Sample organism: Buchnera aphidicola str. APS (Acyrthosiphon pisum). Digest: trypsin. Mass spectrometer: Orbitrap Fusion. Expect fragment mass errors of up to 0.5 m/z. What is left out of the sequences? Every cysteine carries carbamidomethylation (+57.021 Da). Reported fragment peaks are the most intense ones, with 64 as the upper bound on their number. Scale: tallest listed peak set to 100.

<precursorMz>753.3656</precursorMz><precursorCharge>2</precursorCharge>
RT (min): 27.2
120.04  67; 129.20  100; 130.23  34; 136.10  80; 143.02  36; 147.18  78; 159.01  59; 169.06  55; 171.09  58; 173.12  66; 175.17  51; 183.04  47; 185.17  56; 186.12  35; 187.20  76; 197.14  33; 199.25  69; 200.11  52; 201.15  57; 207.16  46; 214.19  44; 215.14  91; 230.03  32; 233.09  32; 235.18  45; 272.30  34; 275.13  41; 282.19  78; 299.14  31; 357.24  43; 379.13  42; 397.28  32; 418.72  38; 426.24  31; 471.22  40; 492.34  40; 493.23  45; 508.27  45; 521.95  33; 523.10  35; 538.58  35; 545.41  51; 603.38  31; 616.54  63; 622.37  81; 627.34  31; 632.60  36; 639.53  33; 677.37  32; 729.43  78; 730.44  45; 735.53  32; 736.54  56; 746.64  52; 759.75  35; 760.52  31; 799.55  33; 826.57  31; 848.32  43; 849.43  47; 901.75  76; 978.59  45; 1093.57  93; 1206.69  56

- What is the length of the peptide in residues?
  The peptide has 13 residues.

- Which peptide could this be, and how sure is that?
  VSLIDENINCNSK
Posterior probability: 99%

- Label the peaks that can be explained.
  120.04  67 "?"; 129.20  100 "y1-H2O"; 130.23  34 "?"; 136.10  80 "?"; 143.02  36 "?"; 147.18  78 "y1"; 159.01  59 "?"; 169.06  55 "?"; 171.09  58 "?"; 173.12  66 "?"; 175.17  51 "?"; 183.04  47 "?"; 185.17  56 "?"; 186.12  35 "?"; 187.20  76 "b2"; 197.14  33 "?"; 199.25  69 "?"; 200.11  52 "?"; 201.15  57 "?"; 207.16  46 "?"; 214.19  44 "?"; 215.14  91 "?"; 230.03  32 "?"; 233.09  32 "?"; 235.18  45 "?"; 272.30  34 "a3"; 275.13  41 "?"; 282.19  78 "?"; 299.14  31 "?"; 357.24  43 "?"; 379.13  42 "?"; 397.28  32 "?"; 418.72  38 "?"; 426.24  31 "?"; 471.22  40 "?"; 492.34  40 "?"; 493.23  45 "?"; 508.27  45 "y4"; 521.95  33 "?"; 523.10  35 "?"; 538.58  35 "?"; 545.41  51 "?"; 603.38  31 "?"; 616.54  63 "?"; 622.37  81 "y5"; 627.34  31 "?"; 632.60  36 "?"; 639.53  33 "?"; 677.37  32 "?"; 729.43  78 "?"; 730.44  45 "?"; 735.53  32 "y6"; 736.54  56 "?"; 746.64  52 "?"; 759.75  35 "?"; 760.52  31 "?"; 799.55  33 "?"; 826.57  31 "?"; 848.32  43 "?"; 849.43  47 "y7"; 901.75  76 "?"; 978.59  45 "y8"; 1093.57  93 "y9"; 1206.69  56 "y10"

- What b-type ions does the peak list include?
  b2.

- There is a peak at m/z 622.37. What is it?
  The m/z 622.37 peak is y5, meaning the last 5 residues (NCNSK), charge 1+.